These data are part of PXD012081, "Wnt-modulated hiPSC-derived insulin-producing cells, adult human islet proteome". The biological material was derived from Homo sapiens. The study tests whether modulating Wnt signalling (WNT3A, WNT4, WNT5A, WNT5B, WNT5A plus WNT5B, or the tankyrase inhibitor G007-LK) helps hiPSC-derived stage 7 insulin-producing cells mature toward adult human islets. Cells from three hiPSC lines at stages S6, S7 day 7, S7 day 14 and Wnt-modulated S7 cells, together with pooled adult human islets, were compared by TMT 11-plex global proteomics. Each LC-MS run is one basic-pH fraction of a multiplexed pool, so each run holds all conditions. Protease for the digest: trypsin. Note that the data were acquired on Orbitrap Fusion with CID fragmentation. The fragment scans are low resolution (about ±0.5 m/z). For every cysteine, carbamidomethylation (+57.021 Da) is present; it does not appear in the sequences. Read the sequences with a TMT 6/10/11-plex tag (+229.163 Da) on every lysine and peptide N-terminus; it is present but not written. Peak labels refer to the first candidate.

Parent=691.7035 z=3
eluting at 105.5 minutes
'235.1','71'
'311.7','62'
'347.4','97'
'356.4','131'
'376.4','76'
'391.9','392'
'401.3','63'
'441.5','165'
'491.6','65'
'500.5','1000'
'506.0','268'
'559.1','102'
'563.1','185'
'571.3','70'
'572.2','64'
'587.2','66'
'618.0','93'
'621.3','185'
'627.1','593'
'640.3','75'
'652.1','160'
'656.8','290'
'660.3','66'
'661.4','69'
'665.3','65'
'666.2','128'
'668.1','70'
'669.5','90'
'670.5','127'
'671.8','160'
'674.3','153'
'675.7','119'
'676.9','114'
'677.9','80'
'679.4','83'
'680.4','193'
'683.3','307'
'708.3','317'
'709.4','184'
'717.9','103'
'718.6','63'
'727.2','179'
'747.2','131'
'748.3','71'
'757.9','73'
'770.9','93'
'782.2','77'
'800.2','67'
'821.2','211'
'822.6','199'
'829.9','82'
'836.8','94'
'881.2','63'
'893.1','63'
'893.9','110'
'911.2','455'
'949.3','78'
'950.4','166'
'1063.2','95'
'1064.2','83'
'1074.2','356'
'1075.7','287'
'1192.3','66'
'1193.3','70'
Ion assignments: 401.3 -> y3+ +LLR; 621.3 -> y5+ +GY; 708.3 -> y6+ +S; 949.3 -> y8+ +QL; 829.9 -> y15++; 640.3 -> b4+; 356.4 -> b5++ +A; 782.2 -> b6+ +A; 391.9 -> b6++; 881.2 -> b7+ +V; 441.5 -> b7++; 506.0 -> b8++ +E; 563.1 -> b9++ +N; 627.1 -> b10++ +Q; 683.3 -> b11++ +L; 727.2 -> b12++ +S; 836.8 -> b14++ +GY; 893.9 -> b15++ +L; 950.4 -> b16++ +L; 618.0 -> b10-H2O++; 674.3 -> b11-H2O++; 717.9 -> b12-H2O++ or y13++; 709.4 -> y6+ isotope
Sequence: ADHSAAVENQLSGYLLR, probability 99%
Modified residues: only the fixed ones | Chemical formula: C87[13C]4H146N25[15N]O29 | Mass error: +1.6 ppm | Bond coverage: 13 of 16 | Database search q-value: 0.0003 | From protein: FERM, ARHGEF and pleckstrin domain-containing protein 2 (FARP2, O94887) | Location: 922-938 | Species: Homo sapiens